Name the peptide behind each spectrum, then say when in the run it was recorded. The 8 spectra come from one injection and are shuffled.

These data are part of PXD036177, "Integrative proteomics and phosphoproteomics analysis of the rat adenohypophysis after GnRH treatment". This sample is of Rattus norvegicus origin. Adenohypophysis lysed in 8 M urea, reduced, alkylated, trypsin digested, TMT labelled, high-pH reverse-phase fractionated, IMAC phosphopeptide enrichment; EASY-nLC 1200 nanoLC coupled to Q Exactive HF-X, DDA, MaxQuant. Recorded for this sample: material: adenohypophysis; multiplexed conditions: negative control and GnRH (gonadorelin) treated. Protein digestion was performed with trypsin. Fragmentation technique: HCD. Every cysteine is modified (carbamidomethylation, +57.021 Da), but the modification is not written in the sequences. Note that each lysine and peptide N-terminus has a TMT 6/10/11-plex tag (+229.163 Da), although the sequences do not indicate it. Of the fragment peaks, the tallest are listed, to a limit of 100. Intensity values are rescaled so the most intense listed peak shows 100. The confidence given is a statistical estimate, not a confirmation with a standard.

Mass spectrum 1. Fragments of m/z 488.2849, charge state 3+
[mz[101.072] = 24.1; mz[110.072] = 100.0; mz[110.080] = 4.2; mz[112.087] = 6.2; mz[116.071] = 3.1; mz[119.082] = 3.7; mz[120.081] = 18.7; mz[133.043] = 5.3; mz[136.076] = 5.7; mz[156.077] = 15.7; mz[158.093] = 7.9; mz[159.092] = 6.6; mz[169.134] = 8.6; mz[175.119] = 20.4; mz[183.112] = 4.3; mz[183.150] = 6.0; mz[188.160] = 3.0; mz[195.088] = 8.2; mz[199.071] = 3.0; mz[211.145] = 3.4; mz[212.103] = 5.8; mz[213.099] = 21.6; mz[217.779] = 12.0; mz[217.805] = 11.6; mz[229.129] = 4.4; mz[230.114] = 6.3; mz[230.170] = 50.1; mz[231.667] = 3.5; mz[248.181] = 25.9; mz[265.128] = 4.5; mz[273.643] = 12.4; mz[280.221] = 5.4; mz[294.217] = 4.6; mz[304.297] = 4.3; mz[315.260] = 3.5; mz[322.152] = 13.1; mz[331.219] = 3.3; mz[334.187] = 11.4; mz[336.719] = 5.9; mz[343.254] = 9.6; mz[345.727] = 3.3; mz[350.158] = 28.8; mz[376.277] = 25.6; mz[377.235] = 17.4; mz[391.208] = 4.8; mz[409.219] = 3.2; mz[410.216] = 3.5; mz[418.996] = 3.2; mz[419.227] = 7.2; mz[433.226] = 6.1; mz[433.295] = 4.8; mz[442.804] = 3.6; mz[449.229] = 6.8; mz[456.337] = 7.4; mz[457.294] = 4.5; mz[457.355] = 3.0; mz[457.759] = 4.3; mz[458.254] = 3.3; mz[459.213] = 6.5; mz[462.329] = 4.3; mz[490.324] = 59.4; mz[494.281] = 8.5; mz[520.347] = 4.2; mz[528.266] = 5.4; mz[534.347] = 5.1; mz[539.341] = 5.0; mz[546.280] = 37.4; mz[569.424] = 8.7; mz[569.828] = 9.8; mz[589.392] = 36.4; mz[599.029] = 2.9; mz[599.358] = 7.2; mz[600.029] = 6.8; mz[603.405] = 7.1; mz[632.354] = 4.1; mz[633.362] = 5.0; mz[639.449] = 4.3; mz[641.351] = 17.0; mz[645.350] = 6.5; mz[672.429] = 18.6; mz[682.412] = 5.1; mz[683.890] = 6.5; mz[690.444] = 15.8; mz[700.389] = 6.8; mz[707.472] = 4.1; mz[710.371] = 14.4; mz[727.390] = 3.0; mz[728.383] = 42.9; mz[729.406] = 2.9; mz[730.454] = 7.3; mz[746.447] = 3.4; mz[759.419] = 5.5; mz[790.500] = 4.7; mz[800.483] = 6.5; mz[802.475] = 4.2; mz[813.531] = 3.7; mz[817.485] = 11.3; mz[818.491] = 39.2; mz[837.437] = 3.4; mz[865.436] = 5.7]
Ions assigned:
imm H 110.07
b2 490.32
intact tag 230.17
b5 818.49
y5 546.28
b3 589.39
y3 350.16
imm Q 101.07
y2 213.10
imm F 120.08
b4-18 672.43
b4 690.44
y1 156.08
y5^2+ 273.64
internal PVH 334.19
y2-18 195.09
y4 449.23
y6 645.35
b5-18 800.48
internal TQ 230.11
internal TQ-18 212.10
internal PVHG 391.21
a5 790.50
a2 462.33
Assignment: FIVTQVPVHGH, probability 0.99
Elution time: 36.9 minutes

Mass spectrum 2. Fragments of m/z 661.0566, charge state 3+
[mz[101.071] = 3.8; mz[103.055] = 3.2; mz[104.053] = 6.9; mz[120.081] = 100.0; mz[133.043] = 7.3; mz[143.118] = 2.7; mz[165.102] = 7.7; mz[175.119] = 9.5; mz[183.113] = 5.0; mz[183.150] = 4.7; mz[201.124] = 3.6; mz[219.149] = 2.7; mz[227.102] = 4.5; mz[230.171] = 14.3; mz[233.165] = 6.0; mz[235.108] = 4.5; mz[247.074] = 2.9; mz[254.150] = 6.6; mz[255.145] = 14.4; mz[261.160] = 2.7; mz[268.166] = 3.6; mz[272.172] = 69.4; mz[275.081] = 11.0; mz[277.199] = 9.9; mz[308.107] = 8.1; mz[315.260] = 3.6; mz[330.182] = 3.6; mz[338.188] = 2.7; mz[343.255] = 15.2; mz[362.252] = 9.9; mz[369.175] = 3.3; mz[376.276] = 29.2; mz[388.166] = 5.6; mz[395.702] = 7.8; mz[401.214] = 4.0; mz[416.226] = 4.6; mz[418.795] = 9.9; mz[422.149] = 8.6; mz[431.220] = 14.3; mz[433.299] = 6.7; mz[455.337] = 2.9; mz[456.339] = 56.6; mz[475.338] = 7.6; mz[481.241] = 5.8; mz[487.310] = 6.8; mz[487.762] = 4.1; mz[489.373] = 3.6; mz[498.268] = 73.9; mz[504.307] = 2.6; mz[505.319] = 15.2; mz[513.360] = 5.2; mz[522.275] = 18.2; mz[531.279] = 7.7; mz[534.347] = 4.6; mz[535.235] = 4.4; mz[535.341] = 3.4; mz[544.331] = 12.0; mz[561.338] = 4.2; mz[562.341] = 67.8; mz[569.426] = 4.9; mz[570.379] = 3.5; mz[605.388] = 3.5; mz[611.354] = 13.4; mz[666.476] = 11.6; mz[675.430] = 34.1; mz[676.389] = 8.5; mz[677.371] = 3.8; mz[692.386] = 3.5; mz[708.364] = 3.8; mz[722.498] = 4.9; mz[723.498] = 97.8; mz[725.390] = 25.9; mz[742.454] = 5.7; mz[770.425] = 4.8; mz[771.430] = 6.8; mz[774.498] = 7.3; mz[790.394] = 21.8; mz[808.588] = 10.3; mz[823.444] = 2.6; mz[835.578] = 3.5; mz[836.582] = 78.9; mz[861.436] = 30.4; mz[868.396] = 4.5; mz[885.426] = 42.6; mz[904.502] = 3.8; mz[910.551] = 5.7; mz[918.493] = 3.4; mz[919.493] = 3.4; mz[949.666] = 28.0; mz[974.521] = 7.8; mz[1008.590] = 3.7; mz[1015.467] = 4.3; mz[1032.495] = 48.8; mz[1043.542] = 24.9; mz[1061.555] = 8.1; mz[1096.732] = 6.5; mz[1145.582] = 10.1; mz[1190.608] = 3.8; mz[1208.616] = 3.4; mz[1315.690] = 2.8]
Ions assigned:
imm F 120.08
b5 723.50
b6 836.58
y4 498.27
y2 272.17
b2 456.34
y8 1032.50
y7 885.43
b7 949.67
y6 725.39
b1 343.26
y2-17 255.15
intact tag 230.17
y5 611.35
b4 666.48
internal CN 275.08
a6 808.59
y9 1145.58
y1 175.12
internal FCN 422.15
internal FC 308.11
imm C(cam) 133.04
b8 1096.73
internal LF-28 233.17
y4-17 481.24
internal CNL 388.17
y7-17 868.40
internal PE 227.10
internal LFCN 535.24
y8-17 1015.47
y3 401.21
y6-17 708.36
internal PIG 268.17
a1 315.26
y11 1315.69
internal LF 261.16
Assignment: IIPIGLLFCNLPEPR, probability 0.99
Elution time: 56.8 minutes

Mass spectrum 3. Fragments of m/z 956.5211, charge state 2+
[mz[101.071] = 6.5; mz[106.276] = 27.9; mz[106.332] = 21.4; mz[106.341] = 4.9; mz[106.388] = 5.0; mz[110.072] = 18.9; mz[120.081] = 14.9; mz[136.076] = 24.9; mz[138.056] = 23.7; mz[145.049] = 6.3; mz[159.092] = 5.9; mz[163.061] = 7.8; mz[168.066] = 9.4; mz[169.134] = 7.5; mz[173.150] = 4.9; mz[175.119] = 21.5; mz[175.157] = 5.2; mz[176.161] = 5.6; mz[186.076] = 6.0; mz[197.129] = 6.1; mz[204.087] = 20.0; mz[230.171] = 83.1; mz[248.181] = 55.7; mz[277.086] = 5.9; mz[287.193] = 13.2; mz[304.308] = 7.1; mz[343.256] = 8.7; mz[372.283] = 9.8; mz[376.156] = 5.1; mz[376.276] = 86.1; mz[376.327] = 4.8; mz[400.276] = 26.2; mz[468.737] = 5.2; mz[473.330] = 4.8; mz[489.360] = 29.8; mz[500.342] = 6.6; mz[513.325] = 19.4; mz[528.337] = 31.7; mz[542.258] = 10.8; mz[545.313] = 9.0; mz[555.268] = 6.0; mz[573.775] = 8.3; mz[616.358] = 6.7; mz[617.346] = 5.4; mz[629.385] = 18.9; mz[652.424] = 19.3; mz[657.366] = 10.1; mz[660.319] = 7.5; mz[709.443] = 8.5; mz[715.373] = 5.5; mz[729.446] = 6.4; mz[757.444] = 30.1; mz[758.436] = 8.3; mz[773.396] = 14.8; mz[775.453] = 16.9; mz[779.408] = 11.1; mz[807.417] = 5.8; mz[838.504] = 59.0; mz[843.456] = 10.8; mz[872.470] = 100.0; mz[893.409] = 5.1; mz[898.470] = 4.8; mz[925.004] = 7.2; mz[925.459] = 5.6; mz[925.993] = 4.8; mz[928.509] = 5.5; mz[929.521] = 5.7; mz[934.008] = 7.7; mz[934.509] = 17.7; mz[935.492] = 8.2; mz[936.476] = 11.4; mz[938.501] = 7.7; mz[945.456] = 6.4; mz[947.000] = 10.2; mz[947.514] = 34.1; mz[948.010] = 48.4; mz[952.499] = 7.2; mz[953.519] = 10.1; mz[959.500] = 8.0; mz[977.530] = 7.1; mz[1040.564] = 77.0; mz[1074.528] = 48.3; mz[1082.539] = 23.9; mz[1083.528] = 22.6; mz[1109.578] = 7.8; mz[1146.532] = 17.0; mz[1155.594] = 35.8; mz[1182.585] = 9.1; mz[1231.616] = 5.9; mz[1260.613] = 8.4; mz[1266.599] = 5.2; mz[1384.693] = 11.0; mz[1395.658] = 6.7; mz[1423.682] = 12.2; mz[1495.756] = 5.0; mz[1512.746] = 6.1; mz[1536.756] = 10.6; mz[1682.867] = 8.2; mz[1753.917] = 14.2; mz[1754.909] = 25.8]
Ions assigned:
b6 872.47
y1 376.28
intact tag 230.17
y6 1040.56
y4 838.50
parent-17^2+ 948.01
b8 1074.53
y7 1155.59
parent-18^2+ 947.51
b3 528.34
b5 757.44
y2 489.36
b2 400.28
imm Y 136.08
y3 652.42
b4 629.39
b1 287.19
b10 1423.68
y9 1384.69
b11 1536.76
y5 953.52
a2 372.28
b9 1260.61
b7 959.50
a3 500.34
imm Q 101.07
a5 729.45
y10 1512.75
imm W 159.09
Assignment: GLQTQN(+0.98)SDWYLK, probability 0.99
Elution time: 44.5 minutes

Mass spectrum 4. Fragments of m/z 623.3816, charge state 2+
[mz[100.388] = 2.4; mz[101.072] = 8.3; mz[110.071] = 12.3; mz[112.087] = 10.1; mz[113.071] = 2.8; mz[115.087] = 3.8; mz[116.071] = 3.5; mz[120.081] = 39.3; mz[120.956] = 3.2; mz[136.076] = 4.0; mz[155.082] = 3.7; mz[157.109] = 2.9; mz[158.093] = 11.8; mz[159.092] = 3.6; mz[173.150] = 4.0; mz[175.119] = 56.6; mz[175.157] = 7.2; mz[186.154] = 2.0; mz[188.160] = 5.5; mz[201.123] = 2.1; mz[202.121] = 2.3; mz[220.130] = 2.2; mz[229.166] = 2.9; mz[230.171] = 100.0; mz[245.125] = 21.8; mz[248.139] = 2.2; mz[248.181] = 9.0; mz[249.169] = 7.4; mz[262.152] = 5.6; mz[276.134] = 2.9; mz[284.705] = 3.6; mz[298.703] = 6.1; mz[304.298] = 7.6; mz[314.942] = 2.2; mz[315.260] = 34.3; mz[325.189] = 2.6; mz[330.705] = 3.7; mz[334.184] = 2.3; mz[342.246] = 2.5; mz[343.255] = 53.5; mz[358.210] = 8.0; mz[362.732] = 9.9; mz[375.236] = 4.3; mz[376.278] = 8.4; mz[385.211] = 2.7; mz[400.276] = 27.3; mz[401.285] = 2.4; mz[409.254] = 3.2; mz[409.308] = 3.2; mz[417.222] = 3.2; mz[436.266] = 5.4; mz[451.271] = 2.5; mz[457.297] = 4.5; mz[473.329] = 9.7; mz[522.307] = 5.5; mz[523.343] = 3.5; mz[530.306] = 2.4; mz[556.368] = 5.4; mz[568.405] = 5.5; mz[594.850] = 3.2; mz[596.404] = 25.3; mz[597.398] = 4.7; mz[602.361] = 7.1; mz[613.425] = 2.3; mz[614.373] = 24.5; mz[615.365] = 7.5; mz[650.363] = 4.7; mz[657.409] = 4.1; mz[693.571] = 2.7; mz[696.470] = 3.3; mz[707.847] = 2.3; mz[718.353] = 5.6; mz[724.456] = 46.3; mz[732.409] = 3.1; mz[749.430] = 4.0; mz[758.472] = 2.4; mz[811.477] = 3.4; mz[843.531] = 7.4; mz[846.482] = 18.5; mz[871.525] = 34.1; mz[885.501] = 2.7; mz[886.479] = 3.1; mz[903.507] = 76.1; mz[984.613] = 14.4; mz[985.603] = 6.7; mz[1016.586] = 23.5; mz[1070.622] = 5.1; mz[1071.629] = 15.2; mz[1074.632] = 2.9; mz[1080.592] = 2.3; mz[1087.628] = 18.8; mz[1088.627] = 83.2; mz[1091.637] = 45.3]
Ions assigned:
intact tag 230.17
y8 903.51
y1 175.12
b1 343.26
b5 724.46
imm F 120.08
a1 315.26
b6 871.53
b2 400.28
b4 596.40
parent-18^2+ 614.37
y2-17 245.13
y7 846.48
b8 1071.63
b7 984.61
y1-17 158.09
imm R-17 112.09
imm Q 101.07
y3-17 358.21
a6 843.53
y2 262.15
a4 568.41
y4 522.31
y5 650.36
y3 375.24
y6 749.43
internal GP 155.08
y8-17 886.48
y6-17 732.41
internal QF 276.13
y1-18 157.11
y8-18 885.50
internal PVQ 325.19
internal QF-28 248.14
internal LS 201.12
Assignment: LGPVQFLSR, probability 0.99
Elution time: 46.4 minutes

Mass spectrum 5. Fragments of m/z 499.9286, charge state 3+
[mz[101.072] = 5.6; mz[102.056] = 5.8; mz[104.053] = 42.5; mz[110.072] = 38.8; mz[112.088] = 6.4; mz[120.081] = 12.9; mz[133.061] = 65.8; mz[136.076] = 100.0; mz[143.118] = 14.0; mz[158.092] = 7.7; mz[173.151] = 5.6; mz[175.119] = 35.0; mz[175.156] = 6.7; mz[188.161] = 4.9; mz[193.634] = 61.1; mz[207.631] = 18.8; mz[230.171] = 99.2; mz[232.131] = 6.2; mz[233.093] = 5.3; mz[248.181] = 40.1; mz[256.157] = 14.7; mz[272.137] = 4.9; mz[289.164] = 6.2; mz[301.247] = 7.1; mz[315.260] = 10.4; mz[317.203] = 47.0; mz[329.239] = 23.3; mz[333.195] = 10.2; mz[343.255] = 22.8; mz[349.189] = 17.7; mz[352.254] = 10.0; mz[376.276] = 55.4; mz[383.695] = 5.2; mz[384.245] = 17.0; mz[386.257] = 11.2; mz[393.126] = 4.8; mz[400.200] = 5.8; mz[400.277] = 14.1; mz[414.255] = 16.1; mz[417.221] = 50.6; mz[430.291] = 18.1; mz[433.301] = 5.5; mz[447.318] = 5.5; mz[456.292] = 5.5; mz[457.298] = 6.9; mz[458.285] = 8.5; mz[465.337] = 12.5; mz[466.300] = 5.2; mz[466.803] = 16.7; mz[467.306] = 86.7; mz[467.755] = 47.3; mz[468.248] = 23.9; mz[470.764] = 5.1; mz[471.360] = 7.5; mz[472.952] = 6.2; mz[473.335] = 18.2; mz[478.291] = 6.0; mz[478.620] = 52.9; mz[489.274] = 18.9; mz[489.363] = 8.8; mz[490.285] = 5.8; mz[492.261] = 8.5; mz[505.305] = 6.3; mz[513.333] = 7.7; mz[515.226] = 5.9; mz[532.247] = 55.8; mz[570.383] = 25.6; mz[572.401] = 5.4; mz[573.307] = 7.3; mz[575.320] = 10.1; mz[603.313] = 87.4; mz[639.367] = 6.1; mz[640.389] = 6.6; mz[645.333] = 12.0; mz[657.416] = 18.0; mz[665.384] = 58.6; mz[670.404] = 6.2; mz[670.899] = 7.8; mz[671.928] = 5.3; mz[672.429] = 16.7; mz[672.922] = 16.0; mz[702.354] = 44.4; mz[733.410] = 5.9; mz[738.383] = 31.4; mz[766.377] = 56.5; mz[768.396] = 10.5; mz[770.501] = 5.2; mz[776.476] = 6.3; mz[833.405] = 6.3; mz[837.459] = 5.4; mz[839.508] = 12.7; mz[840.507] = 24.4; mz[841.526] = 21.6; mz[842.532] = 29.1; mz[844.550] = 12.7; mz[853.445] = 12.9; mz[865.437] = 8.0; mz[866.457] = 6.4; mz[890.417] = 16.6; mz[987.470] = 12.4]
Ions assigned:
intact tag 230.17
b5 665.38
y4 532.25
y3 417.22
b1 317.20
y6 702.35
imm M 104.05
y1 175.12
internal PPPG 349.19
y8 890.42
b2 414.26
b7 853.45
y9 987.47
y5 645.33
a2 386.26
y1-17 158.09
imm R-17 112.09
y2 289.16
y4-17 515.23
imm Q 101.07
y2-17 272.14
Assignment: SPPPGMGLN(+0.98)QNR, probability 0.98
Elution time: 25.6 minutes

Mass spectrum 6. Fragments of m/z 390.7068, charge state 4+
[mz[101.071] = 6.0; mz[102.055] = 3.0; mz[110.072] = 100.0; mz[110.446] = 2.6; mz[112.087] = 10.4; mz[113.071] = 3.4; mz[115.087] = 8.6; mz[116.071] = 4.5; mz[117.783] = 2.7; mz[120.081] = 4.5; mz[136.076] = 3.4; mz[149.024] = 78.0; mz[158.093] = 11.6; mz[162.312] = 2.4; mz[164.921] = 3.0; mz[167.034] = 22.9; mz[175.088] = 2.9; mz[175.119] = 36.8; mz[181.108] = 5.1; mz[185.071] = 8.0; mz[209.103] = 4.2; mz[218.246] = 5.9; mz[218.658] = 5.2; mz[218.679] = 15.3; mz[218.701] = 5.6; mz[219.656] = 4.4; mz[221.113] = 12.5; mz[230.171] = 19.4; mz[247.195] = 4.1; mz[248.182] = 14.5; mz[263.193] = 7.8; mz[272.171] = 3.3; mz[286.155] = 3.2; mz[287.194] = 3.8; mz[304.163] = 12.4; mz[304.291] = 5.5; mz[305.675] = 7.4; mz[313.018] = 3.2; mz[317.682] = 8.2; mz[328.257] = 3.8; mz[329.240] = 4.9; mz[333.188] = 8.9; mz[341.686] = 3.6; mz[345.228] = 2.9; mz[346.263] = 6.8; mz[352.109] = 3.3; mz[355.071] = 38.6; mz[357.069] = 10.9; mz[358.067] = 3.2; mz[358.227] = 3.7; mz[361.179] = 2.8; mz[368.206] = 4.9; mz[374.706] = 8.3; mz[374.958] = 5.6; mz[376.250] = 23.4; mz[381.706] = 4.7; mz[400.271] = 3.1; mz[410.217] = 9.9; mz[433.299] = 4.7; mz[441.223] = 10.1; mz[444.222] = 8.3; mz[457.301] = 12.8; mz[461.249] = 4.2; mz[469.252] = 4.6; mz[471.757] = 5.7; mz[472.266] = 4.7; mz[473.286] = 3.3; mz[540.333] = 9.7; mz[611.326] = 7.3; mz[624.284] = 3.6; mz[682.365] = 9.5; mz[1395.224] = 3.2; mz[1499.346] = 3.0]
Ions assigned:
imm H 110.07
y1 175.12
intact tag 230.17
b3 457.30
y3^2+ 221.11
y2 304.16
y1-17 158.09
imm R-17 112.09
y3 441.22
y7^2+ 410.22
b4-64 540.33
y6 682.37
parent-64^4+ 374.71
y5 611.33
parent-64^4+ isotope 374.96
b1 287.19
y6^2+ 341.69
y2-18 286.16
b2 400.27
imm E 102.06
Assignment: GIGM(+15.99)HHAGLHER, probability 0.99
Elution time: 7.5 minutes

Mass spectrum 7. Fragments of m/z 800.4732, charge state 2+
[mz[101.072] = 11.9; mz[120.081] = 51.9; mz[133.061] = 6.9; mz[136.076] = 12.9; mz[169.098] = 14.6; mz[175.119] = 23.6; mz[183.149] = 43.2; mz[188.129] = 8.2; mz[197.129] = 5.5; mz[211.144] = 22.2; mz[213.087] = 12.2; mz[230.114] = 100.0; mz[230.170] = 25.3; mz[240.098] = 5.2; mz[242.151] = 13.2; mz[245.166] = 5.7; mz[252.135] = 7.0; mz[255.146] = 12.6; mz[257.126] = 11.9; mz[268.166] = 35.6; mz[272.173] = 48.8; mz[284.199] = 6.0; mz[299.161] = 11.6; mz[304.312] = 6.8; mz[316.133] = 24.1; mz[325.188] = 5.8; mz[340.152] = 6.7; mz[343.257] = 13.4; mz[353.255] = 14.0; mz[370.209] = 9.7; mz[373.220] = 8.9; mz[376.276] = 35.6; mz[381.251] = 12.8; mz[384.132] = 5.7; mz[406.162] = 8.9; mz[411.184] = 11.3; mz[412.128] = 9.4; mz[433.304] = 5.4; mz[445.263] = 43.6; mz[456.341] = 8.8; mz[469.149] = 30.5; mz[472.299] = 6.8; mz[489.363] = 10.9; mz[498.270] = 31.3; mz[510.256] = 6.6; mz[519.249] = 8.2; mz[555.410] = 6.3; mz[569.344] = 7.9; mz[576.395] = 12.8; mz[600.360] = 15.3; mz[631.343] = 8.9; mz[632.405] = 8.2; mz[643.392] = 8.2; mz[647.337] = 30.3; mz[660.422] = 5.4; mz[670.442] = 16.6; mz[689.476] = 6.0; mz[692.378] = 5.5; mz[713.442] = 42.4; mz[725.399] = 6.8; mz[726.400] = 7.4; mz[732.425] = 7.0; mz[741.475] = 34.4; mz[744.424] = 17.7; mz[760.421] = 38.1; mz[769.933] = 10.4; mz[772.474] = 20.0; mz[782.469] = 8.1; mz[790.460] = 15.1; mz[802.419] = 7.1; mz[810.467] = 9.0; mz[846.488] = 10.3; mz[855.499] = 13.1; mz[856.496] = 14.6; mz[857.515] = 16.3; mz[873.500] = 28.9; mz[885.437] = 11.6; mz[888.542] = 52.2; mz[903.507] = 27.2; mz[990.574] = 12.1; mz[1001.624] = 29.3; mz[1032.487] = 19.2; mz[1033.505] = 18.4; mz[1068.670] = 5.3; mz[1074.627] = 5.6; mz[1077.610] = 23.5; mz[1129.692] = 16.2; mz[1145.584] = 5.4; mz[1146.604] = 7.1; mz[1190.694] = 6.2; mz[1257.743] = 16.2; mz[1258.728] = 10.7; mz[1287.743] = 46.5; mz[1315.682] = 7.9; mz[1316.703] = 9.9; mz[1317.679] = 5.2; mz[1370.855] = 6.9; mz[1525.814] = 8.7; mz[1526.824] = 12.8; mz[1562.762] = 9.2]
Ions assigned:
y2 230.11
b6 888.54
imm F 120.08
b5 741.48
b7 1001.62
intact tag 230.17
b4 670.44
b8 1129.69
b9 1257.74
b1 343.26
y2-17 213.09
imm Q 101.07
internal LQQ 370.21
b2 456.34
b10 1370.86
y1 133.06
b3 555.41
y3-18 325.19
Assignment: LIVDAFLQQLPN, probability 0.99
Elution time: 57.0 minutes

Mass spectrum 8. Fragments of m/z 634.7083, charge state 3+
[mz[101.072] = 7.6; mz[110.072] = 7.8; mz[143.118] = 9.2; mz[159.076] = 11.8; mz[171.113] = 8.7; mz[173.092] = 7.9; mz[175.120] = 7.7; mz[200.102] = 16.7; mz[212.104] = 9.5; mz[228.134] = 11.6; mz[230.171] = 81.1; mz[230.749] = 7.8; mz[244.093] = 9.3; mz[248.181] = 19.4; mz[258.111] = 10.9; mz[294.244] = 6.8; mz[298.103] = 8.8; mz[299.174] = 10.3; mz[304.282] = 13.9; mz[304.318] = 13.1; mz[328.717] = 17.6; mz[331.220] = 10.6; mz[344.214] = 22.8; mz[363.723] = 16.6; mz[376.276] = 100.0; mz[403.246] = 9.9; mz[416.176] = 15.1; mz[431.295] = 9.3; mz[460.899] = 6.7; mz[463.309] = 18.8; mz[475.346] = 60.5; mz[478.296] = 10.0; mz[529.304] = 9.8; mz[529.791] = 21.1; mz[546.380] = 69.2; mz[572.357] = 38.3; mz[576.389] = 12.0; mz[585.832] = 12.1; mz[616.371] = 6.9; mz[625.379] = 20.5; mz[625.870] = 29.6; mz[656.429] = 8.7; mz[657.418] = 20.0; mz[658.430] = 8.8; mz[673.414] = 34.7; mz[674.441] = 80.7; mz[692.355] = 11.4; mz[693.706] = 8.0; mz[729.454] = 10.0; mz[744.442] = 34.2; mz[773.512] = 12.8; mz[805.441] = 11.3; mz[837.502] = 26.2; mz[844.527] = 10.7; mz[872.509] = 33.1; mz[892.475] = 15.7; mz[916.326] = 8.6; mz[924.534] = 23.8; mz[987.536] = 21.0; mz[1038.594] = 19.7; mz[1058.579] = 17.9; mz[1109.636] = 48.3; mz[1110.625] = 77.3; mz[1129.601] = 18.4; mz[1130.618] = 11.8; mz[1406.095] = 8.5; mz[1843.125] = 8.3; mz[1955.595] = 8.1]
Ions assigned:
y1 376.28
intact tag 230.17
y4 674.44
y3 546.38
y2 475.35
b3 572.36
b4 673.41
b5 744.44
b6 872.51
b7 987.54
y4-17 657.42
b9 1129.60
b8 1058.58
internal TAQN(+0.98) 416.18
y5 773.51
internal N(+0.98)AA 258.11
internal AVQ 299.17
y4-18 656.43
imm Q 101.07
Assignment: QTITAQN(+0.98)AAVQAVK, probability 0.95
Elution time: 31.2 minutes